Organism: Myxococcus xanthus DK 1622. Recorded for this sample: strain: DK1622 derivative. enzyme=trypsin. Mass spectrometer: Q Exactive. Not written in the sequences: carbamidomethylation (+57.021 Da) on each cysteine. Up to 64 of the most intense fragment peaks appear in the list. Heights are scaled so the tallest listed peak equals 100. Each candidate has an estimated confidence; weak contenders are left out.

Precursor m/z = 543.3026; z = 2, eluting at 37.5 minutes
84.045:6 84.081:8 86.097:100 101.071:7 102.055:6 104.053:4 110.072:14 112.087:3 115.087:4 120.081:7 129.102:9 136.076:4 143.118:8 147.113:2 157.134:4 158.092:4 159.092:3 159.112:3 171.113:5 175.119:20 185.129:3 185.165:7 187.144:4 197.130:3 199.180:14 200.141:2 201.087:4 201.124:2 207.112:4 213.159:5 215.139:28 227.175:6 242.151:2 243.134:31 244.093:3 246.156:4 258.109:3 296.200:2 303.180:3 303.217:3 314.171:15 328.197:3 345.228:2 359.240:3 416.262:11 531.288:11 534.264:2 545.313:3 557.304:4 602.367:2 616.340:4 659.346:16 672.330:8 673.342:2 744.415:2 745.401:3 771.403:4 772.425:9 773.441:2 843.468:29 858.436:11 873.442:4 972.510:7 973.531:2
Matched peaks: 175.12 (y1 +R), 246.16 (y2 +A), 345.23 (y3 +V), 416.26 (y4 +A), 531.29 (y5 +D), 659.35 (y6 +Q), 772.43 (y7 +L), 843.47 (y8 +A), 972.51 (y9 +E), 243.13 (b2 +IE), 314.17 (b3 +A), 158.09 (y1-NH3), 328.20 (y3-NH3), 215.14 (a2), 143.12 (int AV-CO), 157.13 (int AL-CO), 171.11 (int AV), 185.13 (int AL), 201.09 (int EA), 242.15 (int LQ), 244.09 (int QD), 84.05 (E-H2O immonium), 86.10 (L/I immonium), 101.07 (Q immonium), 102.06 (E immonium), 112.09 (R-NH3 immonium)
Interpretation: IEALQDAVAR [0.99]
Calculated mass: 1084.5877 Da
Precursor error: +2.7 ppm
Matched intensity: 66%
Backbone bonds with an ion: 9 of 9
Source protein: Ferric uptake regulation protein (MXAN_3702, Q1D635)
Residues: 133-142
Precursor neutral mass: 1084.591 Da